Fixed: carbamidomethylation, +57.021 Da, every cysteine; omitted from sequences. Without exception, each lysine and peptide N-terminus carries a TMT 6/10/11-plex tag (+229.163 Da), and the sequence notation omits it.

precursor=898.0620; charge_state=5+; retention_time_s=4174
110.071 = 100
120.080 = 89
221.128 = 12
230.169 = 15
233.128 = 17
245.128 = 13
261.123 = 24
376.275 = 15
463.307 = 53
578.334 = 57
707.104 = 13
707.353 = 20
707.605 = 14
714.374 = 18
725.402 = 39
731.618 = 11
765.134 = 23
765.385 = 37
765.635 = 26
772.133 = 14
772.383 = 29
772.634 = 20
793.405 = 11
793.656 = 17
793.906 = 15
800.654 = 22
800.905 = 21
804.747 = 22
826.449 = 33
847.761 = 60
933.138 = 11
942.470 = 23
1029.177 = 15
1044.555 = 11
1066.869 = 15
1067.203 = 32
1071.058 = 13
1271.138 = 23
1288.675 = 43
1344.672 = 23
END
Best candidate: SKDSEHYKAYEDAAEEFHPYIPFFATFDSK (confidence 0.90)
Mods: only the fixed ones | Elemental formula: C198[13C]16H305N41[15N]4O60 | Calculated monoisotopic mass: 4485.2617 Da | Share of listed intensity explained: 70% | Protein: Calsequestrin-1 (Casq1, O09165) | Species: Mus musculus | Order not fixed by the main ion series: S1-D12, A13-E15, P19-Y20, P22-F23, F24-A25
Explained peaks: 110.071 (imm H), 120.080 (imm F), 230.169 (intact tag), 233.128 (internal PY-CO), 245.128 (internal PF), 261.123 (internal PY), 376.275 (y1), 463.307 (y2), 578.334 (y3), 714.374 (b12+++), 725.402 (y4), 804.747 (b15+++), 826.449 (y5), 847.761 (b16+++), 942.470 (b18+++), 1029.177 (b20+++), 1044.555 (y7), 1066.869 (b21+++), 1067.203 (b21+++ isotope), 1071.058 (b12++), 1271.138 (b16++), 1288.675 (y9), 1344.672 (b17++)

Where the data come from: Sample: Mus musculus. Sample details: strain: C57BL/6N; sex: male and female mixed in TMT set. The peptides come from proteins digested with trypsin. Which instrument and fragmentation? Orbitrap Exploris 240 and HCD.